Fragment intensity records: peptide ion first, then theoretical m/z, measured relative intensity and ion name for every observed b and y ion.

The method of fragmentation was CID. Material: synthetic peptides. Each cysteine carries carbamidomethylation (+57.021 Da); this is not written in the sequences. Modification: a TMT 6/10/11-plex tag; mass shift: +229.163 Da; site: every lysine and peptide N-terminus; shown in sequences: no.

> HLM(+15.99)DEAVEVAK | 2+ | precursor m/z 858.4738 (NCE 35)
367.23 : 40 b1, 376.28 : 40 y1, 447.31 : 40 y2, 480.31 : 40 b2, 546.38 : 40 y3,
675.42 : 40 y4, 742.38 : 60 b4, 774.49 : 20 y5, 845.53 : 20 y6, 974.57 : 100 y7,
1089.60 : 20 y8, 1170.57 : 20 b8

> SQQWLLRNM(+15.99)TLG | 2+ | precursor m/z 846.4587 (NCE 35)
317.20 : 16 b1, 437.21 : 5 y4, 445.26 : 19 b2, 551.25 : 5 y5, 560.30 : 5 y9(2+),
571.34 : 42 b7(2+), 573.32 : 49 b3, 624.33 : 7 y10(2+), 628.36 : 40 b8(2+), 688.36 : 9 y11(2+),
701.88 : 100 b9(2+), 707.35 : 42 y6, 752.40 : 9 b10(2+), 759.40 : 58 b4, 808.94 : 14 b11(2+),
820.43 : 42 y7, 872.48 : 70 b5, 933.52 : 21 y8, 985.57 : 77 b6, 1119.60 : 21 y9,
1141.67 : 19 b7, 1247.66 : 9 y10, 1255.71 : 7 b8, 1375.72 : 9 y11, 1402.75 : 2 b9

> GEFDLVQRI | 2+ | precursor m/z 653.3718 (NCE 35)
416.26 : 13 y3, 515.33 : 15 y4, 563.30 : 3 b3, 587.82 : 31 b8(2+), 628.41 : 87 y5,
678.33 : 100 b4, 791.41 : 21 b5, 890.48 : 31 b6, 1018.54 : 8 b7, 1019.55 : 5 y8

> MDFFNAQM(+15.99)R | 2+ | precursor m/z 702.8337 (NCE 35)
322.15 : 3 y2, 361.21 : 13 b1, 450.21 : 2 y3, 476.24 : 100 b2, 521.25 : 4 y4,
522.73 : 2 y8(2+), 623.31 : 12 b3, 635.29 : 11 y5, 770.37 : 12 b4, 782.36 : 6 y6,
884.42 : 15 b5, 929.43 : 61 y7, 955.45 : 12 b6, 1044.46 : 14 y8, 1083.51 : 16 b7,
1230.55 : 9 b8